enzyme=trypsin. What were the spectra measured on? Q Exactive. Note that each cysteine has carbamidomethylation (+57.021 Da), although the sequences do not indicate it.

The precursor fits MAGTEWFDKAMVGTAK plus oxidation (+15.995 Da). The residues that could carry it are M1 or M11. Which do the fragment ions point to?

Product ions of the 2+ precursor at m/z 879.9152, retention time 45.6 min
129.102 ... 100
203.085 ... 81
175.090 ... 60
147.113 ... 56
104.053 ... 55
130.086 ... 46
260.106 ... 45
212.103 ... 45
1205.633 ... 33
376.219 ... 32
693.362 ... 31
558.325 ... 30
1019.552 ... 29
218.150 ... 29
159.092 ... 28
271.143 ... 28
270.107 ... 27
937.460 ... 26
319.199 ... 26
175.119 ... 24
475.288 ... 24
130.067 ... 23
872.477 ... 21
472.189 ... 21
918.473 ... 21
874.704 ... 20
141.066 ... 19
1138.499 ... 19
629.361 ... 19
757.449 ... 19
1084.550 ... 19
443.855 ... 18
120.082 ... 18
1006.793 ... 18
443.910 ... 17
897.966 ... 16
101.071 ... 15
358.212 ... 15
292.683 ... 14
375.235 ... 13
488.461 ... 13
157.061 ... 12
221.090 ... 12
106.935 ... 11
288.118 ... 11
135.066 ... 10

Placement on M11 fits b2 at 203.085, b3 at 260.106 and y7 at 693.362; placement on M1 does not. It is on M11, making the peptide MAGTEWFDKAM[+15.9949]VGTAK.

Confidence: very high, 99%
Fragment matches:
ion	m/z
imm. M	104.05
imm. F	120.08
y1-18	129.10
y1-17	130.09
y1	147.11
imm. W	159.09
a2	175.09
b2	203.09
y2	218.15
b3	260.11
internal GTE-18	270.11
internal GTE	288.12
y3	319.20
y4-18	358.21
y4	376.22
b5-18	472.19
y5	475.29
y6-64	558.33
y7-64	629.36
y7	693.36
y9-18	918.47
y10-64	1019.55
y11-64	1205.63